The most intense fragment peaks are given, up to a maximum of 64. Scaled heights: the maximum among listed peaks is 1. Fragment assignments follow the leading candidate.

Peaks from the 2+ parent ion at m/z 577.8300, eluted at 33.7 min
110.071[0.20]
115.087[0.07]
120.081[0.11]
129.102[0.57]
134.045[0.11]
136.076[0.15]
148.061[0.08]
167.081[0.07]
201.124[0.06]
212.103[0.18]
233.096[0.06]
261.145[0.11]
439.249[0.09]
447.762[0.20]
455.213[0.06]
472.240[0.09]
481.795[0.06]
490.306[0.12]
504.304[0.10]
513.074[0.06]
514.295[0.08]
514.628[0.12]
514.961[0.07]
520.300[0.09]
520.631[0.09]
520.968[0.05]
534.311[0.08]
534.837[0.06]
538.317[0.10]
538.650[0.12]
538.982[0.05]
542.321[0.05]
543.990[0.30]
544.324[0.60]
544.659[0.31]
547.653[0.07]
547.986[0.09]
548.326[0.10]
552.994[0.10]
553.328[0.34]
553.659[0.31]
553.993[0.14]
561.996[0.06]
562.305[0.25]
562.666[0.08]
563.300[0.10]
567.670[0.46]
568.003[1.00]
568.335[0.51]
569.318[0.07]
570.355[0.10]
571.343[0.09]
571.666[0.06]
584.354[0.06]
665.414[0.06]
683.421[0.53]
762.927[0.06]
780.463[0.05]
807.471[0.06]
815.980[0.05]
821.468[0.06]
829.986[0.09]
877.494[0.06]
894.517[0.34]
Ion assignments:
- y1 +E, 148.061
- y2 +L, 261.145
- y4 +PN, 472.240
- b6, 683.421
- b8 +PN, 894.517
- b8^2, 447.762
- b9^2 +L, 504.304
- y4-NH3, 455.213
- b6-H2O, 665.414
- b8-NH3, 877.494
- b8-NH3^2, 439.249
- prec-NH3^2, 569.318
Peptide call: RKLIGDPNLE
Confidence in the match: 0.90
Alternative assignments: none in contention
Monoisotopic mass: 1153.6455 Da | Explained intensity: 18% | Backbone bonds with an ion: 3 of 9 | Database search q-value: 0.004 | Order not shown by the fragments: R1-D6, P7-N8

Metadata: The study's record names Escherichia coli and Homo sapiens. Recorded for this sample: strain: A549; material: cells. No enzymatic digestion preceded the measurement of these peptides. Instrument: Orbitrap Exploris 480; fragmentation: HCD.